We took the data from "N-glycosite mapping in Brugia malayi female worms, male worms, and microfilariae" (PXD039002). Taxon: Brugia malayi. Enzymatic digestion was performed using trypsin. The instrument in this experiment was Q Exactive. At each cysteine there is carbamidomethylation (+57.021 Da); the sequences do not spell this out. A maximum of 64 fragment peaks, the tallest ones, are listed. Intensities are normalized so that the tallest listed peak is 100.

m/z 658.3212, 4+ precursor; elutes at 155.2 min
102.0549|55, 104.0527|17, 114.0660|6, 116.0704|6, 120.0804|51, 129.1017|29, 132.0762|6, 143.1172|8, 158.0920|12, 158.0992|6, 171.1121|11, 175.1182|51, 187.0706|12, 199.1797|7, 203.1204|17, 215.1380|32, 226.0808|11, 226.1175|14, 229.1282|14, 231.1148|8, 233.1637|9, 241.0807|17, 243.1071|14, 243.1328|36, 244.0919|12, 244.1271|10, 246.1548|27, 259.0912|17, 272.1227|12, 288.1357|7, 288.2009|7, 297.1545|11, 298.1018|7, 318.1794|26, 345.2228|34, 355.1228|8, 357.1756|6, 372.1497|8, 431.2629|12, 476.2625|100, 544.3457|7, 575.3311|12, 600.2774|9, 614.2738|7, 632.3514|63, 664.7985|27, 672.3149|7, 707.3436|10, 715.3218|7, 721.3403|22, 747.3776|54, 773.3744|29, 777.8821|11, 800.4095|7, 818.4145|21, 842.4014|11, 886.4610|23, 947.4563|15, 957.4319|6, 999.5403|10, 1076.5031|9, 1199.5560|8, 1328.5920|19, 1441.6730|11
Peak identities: 102.0549 = immonium E | 104.0527 = immonium M | 158.0920 = y1-NH3 | 175.1182 = y1 | 187.0706 = internal EG | 203.1204 = internal VM-CO | 215.1380 = a2 | 226.0808 = internal EN-H2O | 229.1282 = y2-NH3 | 231.1148 = internal VM | 241.0807 = internal EE-H2O | 243.1071 = internal NQ | 243.1328 = b2 | 244.0919 = internal EN | 244.1271 = internal DK | 246.1548 = y2 | 259.0912 = internal EE | 272.1227 = internal GVD | 288.1357 = internal GVM | 345.2228 = y3 | 357.1756 = b3 | 372.1497 = internal ENQ | 476.2625 = y4 | 575.3311 = y5 | 600.2774 = b11++ | 614.2738 = b5 | 632.3514 = y6 | 664.7985 = b12++ | 721.3403 = b13++ | 747.3776 = y7 | 777.8821 = b14++ | 800.4095 = y8-H2O | 818.4145 = y8 | 842.4014 = b15++ | 947.4563 = y9 | 1076.5031 = y10 | 1199.5560 = b11 | 1328.5920 = b12 | 1441.6730 = b13
ID: IENQEGVDKADEIIEEADGVMVAR
Probability: 99%
Formula: C109H180N30O43S | Mass error: +0.6 ppm | Explained intensity: 72% | Backbone bonds with an ion: 16 of 23 | Observed mass: 2629.256 Da | Order not fixed by the main ion series: I1-E2, Q4-E5, G6-D11
Probable second peptide in the scan: GLFLIDPSGEIR, 2+, precursor 658.86. Ions: 171.1121 = b2 | 288.2009 = y2 | 318.1794 = b3 | 431.2629 = b4 | 544.3457 = b5 | 773.3744 = y7 | 886.4610 = y8 | 999.5403 = y9